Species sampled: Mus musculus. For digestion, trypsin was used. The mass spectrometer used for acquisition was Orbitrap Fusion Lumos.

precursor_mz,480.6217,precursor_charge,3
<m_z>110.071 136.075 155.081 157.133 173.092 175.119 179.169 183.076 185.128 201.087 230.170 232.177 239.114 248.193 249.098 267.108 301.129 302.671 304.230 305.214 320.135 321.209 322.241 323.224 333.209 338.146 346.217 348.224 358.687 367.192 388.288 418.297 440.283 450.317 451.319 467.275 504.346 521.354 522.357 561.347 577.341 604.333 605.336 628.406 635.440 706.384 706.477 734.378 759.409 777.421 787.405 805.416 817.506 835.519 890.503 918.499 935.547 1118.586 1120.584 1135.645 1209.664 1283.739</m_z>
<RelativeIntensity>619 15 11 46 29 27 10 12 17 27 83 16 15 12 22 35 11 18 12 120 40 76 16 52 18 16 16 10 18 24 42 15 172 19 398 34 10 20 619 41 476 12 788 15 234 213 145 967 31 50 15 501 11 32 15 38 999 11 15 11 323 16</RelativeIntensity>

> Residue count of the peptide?
It contains 7 residues.

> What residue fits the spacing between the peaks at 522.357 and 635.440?
Taking the difference yields 113.083, in agreement with leucine or isoleucine (L/I), residue mass 113.084.

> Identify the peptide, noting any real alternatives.
1. [TMTpro]-YHEALAK[TMTpro]: 99%

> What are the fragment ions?
- 110.071: immonium H
- 136.075: immonium Y
- 157.133: int. AL-CO
- 173.092: int. EA-CO
- 183.076: int. EA-H2O
- 185.128: int. AL
- 201.087: int. EA
- 239.114: int. HE-CO
- 249.098: int. HE-H2O
- 267.108: int. HE
- 305.214: whole tag
- 320.135: int. HEA-H2O
- 338.146: int. HEA
- 358.687: b3-H2O(2+)
- 440.283: a1
- 451.319: y1
- 504.346: y2-H2O
- 522.357: y2
- 577.341: a2
- 605.336: b2
- 635.440: y3
- 706.384: a3
- 706.477: y4
- 734.378: b3
- 777.421: a4
- 787.405: b4-H2O
- 805.416: b4
- 817.506: y5-H2O
- 835.519: y5
- 890.503: a5
- 918.499: b5

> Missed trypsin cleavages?
The peptide contains none.

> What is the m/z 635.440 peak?
What appears at m/z 635.440 is y3, namely the last 3 residues (LAK), charge 1+.

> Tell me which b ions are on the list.
b2, b3, b4 and b5.

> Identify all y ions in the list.
y1, y2, y3, y4 and y5.